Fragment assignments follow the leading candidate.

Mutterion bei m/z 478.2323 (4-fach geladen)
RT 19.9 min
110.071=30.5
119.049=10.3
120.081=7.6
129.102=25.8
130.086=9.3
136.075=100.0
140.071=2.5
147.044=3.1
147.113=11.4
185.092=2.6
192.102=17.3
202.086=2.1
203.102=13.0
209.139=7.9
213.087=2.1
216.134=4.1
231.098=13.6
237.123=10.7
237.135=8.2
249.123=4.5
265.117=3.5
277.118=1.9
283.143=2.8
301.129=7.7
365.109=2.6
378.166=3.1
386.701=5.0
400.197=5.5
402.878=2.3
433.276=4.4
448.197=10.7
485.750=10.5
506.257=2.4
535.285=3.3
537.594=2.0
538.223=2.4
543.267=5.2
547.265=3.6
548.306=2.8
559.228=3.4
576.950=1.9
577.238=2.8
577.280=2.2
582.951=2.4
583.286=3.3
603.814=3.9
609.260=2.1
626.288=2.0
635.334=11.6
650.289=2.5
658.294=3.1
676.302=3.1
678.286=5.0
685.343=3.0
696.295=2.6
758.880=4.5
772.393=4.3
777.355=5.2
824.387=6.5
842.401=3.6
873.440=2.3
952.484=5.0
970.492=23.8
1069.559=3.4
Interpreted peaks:
y(1) +K: 147.113
y(4) +ASK: 433.276
y(5) +D: 548.306
y(6) +S: 635.334
y(7) +H: 772.393
y(7) 2+: 386.701
y(8) +T: 873.440
y(9) +P: 970.492
y(9) 2+: 485.750
y(10) +V: 1069.559
y(10) 2+: 535.285
y(11) 2+ +H: 603.814
y(11) 3+: 402.878
y(12) 2+ +Y: 685.343
y(13) 2+ +F: 758.880
y(13) 3+: 506.257
y(15) 3+ +TE: 582.951
b(2) +YT: 265.117
y(1)-H2O: 129.102
y(1)-NH3: 130.086
y(9)-H2O: 952.484
a(2): 237.123
int(TE-CO): 203.102
int(HV-CO): 209.139
int(TE-H2O): 213.087
int(SK): 216.134
int(TE): 231.098
int(HV): 237.135
int(EF-CO): 249.123
int(EF): 277.118
int(YH): 301.129
int(TEF): 378.166
int(YHV): 400.197
int(FYH): 448.197
int(PTHSD): 538.223
int(FYHV): 547.265
int(EFYH): 577.238
int(PTHSDA): 609.260
immonium H: 110.071
immonium F: 120.081
immonium Y: 136.075
y(15) 3+ isotope: 583.286
Peptide call: YTEFYHVPTHSDASKK
Confidence: secure, 99%
Next best: none
Modified residues: none | Monoisotopic mass: 1908.9006 Da | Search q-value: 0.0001 | Protein match: PDZ and LIM domain protein 5 (PDLIM5, Q96HC4) | Location: 247-262 | Taxon: Homo sapiens | Precursor neutral mass: 1908.900 Da | Stretches of unproven order: A13-K15

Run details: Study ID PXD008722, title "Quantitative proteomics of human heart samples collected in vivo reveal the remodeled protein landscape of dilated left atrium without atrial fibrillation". Organism: Homo sapiens. Conditions of this sample: material: right atrium biopsy; clinical group: mitral valve regurgitation; fraction: 4. Proteins were digested with trypsin. Spectra were acquired by HCD fragmentation; the instrument was Q Exactive.